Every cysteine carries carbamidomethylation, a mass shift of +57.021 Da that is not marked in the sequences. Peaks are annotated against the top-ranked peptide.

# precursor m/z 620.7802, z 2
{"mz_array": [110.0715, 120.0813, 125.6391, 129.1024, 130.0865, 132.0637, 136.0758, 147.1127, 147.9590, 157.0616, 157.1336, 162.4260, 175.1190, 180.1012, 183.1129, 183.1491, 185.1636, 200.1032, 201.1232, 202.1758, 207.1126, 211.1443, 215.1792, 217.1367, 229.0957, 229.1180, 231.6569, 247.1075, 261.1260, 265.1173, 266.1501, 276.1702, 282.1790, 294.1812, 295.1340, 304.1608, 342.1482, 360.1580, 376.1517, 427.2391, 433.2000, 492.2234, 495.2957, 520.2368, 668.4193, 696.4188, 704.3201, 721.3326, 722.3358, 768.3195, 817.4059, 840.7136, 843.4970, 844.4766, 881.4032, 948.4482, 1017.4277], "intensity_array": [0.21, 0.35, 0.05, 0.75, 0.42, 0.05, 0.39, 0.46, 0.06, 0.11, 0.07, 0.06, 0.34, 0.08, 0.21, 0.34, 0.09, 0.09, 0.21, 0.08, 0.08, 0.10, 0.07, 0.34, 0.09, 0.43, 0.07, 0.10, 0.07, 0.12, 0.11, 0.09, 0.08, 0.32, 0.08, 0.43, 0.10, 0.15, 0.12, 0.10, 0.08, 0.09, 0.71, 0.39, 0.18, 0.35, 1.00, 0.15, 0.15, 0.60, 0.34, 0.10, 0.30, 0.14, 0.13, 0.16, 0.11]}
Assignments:
m/z 175.1190: y1
m/z 201.1232: a2
m/z 229.1180: b2
m/z 304.1608: y2
m/z 342.1482: b3-H2O
m/z 360.1580: b3
m/z 376.1517: y6-NH3++
m/z 433.2000: y3
m/z 520.2368: y4
m/z 704.3201: y6-CH4SO
m/z 721.3326: b6
m/z 768.3195: y6
m/z 817.4059: y7-CH4SO
m/z 881.4032: y7
m/z 948.4482: y8-CH4SO
Peptide call: LDMLM[Oxidation]TSEER - firm, 99%
Modified residues: oxidation on M5; Chemical formula: C49H85N13O20S2; Calculated mass: 1239.5475 Da; Precursor mass error: -1.4 ppm; Intensity explained: 37%; Bond coverage: 7 of 9; Source protein: Histone-lysine N-methyltransferase SMYD3 (SMYD3, Q9H7B4); Organism: Homo sapiens; Measured neutral mass: 1239.546 Da

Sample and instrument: Species sampled: Homo sapiens. Ion dissociation was performed by HCD.